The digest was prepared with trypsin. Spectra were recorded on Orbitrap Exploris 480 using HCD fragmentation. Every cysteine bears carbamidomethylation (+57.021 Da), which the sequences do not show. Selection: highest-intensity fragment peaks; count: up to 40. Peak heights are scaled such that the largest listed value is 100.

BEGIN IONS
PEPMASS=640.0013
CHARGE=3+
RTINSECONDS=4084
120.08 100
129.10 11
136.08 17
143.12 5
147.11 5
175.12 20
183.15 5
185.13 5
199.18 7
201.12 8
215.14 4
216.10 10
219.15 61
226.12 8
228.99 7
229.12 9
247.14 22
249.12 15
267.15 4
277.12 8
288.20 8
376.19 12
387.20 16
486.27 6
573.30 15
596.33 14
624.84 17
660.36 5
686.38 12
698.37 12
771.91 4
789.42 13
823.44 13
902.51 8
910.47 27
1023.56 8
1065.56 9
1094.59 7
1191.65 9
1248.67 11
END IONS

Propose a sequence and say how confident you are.
FVEFFGPALSHLSVPDR
Confidence: confident, 99%

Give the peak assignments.
y1 175.12, y3 387.20, y4 486.27, y5 573.30, y6 686.38, y7 823.44, y8 910.47, y9 1023.56, y10 1094.59, y11 1191.65, y11^2 596.33, y12 1248.67, y12^2 624.84, y13^2 698.37, y14^2 771.91, b2 247.14, b3 376.19, a2 219.15, int(AL) 185.13, int(LS) 201.12, int(GPA) 226.12, int(VE) 229.12, int(EF-28) 249.12, int(EF) 277.12, imm F 120.08

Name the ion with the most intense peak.
It is imm F at m/z 120.08: the immonium ion of phenylalanine.